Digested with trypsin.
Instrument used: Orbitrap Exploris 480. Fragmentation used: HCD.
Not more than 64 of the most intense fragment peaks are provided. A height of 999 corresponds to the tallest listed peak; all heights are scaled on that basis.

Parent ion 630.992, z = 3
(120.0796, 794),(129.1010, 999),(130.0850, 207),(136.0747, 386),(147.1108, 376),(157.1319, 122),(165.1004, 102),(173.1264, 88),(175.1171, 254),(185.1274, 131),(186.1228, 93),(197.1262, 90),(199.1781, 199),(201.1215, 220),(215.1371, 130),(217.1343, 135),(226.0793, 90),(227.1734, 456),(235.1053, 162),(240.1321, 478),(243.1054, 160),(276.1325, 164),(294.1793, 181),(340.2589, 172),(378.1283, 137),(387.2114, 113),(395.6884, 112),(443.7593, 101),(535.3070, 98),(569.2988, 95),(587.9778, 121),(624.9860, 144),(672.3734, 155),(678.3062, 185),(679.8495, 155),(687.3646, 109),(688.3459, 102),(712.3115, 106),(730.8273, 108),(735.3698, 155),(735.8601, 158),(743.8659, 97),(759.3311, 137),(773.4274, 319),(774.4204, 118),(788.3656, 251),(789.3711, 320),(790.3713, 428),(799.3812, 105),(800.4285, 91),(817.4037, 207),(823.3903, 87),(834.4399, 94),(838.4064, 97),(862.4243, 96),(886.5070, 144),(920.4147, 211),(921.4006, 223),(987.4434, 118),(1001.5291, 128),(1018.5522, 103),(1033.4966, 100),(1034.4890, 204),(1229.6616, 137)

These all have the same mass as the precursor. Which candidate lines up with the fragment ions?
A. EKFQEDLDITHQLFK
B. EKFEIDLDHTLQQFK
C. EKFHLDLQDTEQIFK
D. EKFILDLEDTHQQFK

Select A (EKFQEDLDITHQLFK). Matched b and y ions per candidate: 13 for A, 6 for B, 5 for C and 7 for D.

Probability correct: 99%
Peaks accounted for: 129.1010 y1-H2O, 120.0796 immonium F, 240.1321 b2-H2O, 790.3713 b13-H2O++, 147.1108 y1, 773.4274 y6, 817.4037 y13++, 130.0850 y1-NH3, 294.1793 y2, 735.3698 y12-NH3++, 672.3734 y5, 679.8495 y11++, 886.5070 y7, 624.9860 precursor-H2O+++, 759.3311 b6-H2O, 1229.6616 y10, 1001.5291 y8, 987.4434 b8-H2O, 387.2114 y6++, 799.3812 b13++, 443.7593 y7++, 535.3070 y4, 743.8659 y12++